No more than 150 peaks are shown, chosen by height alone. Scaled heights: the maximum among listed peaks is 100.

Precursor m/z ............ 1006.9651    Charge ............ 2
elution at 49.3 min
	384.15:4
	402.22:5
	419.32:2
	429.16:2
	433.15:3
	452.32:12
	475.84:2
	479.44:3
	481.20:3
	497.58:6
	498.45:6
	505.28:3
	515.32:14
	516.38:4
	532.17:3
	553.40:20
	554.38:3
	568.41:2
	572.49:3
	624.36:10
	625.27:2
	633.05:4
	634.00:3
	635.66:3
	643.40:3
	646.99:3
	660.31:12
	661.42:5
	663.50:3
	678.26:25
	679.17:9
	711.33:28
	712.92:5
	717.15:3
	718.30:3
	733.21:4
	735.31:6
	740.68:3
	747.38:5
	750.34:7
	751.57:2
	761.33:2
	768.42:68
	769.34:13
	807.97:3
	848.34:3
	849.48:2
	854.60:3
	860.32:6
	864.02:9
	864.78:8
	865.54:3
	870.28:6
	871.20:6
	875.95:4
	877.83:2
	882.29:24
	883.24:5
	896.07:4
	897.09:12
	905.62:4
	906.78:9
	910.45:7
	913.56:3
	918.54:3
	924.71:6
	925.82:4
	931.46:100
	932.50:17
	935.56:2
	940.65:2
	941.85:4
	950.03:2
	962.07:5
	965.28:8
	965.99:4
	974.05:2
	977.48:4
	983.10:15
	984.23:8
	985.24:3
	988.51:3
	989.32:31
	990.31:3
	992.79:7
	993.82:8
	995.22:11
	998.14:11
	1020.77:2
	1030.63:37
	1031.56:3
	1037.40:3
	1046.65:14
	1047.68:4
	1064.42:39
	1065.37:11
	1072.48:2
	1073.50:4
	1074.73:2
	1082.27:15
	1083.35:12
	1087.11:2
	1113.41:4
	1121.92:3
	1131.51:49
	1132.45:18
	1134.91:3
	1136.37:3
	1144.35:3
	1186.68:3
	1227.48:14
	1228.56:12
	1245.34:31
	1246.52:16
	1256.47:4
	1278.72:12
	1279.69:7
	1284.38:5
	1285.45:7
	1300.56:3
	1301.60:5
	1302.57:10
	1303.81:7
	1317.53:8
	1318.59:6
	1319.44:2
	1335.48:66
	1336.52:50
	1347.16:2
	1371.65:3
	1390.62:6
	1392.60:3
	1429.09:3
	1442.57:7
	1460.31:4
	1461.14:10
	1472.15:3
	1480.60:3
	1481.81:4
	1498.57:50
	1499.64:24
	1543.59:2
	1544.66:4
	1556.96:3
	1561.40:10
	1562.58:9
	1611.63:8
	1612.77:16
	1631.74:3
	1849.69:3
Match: SDAQLYGFTVYGSATSW(diox)K - high
Chemical formula: C91H129N21O31 | Calculated mass: 2011.9163 Da | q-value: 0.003 | Observed mass: 2011.916 Da | Order not fixed by the main ion series: S1-Q4, S16-K18
Assigned peaks: 931.46 is y8; 768.42 is y7; 1335.48 is y12; 1336.52 is y12 13C; 1498.57 is y13; 1131.51 is y10; 1064.42 is b10-18; 1030.63 is y9; 1245.34 is b11; 711.33 is y6; 678.26 is b6; 882.29 is b8; 1499.64 is y13 13C; 553.40 is y4; 1132.45 is y10 13C; 932.50 is y8 13C; 1246.52 is b11 13C; 1082.27 is b10; 1227.48 is b11-18; 515.32 is b5; 769.34 is y7 13C; 1278.72 is y11; 897.09 is y16-18^2; 452.32 is y3; 1083.35 is b10 13C; 660.31 is b6-18; 1065.37 is b10-18 13C; 998.14 is prec-18^2; 1302.57 is b12; 624.36 is y5; 679.17 is b6 13C; 1611.63 is y14; 1317.53 is y12-18; 1442.57 is b14-18; 1279.69 is y11 13C; 1285.45 is b12-17; 735.31 is b7; 402.22 is b4; 883.24 is b8 13C; 1113.41 is y10-18; 1544.66 is b15-17; 384.15 is b4-18; 516.38 is b5 13C; 718.30 is b7-17; 1031.56 is y9 13C; 1480.60 is y13-18; 1371.65 is b13-18; 554.38 is y4 13C; 1631.74 is b16-17; 1849.69 is b17-17; 625.27 is y5 13C; 1543.59 is b15-18

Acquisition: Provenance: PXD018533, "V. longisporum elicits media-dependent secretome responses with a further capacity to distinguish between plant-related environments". Material from Verticillium longisporum was analysed. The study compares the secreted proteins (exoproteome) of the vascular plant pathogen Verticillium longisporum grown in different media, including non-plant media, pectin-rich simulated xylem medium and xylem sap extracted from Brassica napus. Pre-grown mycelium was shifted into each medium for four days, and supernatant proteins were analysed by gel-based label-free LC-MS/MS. Sample details: strain: Vl43; material: culture supernatant (exoproteome); medium: simulated xylem medium; time: 4 days in test medium after 4 days pre-culture. The proteins underwent trypsin digestion. Which instrument and fragmentation? LTQ Orbitrap Velos and CID. Fragment masses are of low resolution, good to about 0.5 m/z.